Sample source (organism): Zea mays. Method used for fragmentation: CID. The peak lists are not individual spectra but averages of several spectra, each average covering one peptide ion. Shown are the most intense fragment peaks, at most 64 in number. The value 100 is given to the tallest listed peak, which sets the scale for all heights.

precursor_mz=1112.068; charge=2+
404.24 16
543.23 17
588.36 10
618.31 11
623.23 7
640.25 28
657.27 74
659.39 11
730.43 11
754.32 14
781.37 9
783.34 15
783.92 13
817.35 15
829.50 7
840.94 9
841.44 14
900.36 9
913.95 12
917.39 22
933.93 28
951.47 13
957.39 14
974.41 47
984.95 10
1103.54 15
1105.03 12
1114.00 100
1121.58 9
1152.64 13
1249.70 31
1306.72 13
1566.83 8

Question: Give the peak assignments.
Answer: 404.24 [y4] | 588.36 [y6] | 659.39 [y7] | 730.43 [y8] | 829.50 [y9] | 1152.64 [y12] | 1249.70 [y13] | 1306.72 [y14] | 1566.83 [y16] | 783.92 [y16²⁺] | 840.94 [y17²⁺] | 543.23 [b5] | 657.27 [b6] | 754.32 [b7] | 917.39 [b8] | 974.41 [b9] | 640.25 [b6-NH3] | 900.36 [b8-NH3] | 957.39 [b9-NH3] | 1103.54 [prec-NH3²⁺] | 841.44 [y17²⁺ 13C]

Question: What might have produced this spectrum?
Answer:
1. LDANENPYGPPPEVAAALGSLK (prob. 99%)

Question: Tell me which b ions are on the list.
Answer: b5, b6, b7, b8 and b9.

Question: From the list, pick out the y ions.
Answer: y4, y6, y7, y8, y9, y12, y13, y14, y16 and y17.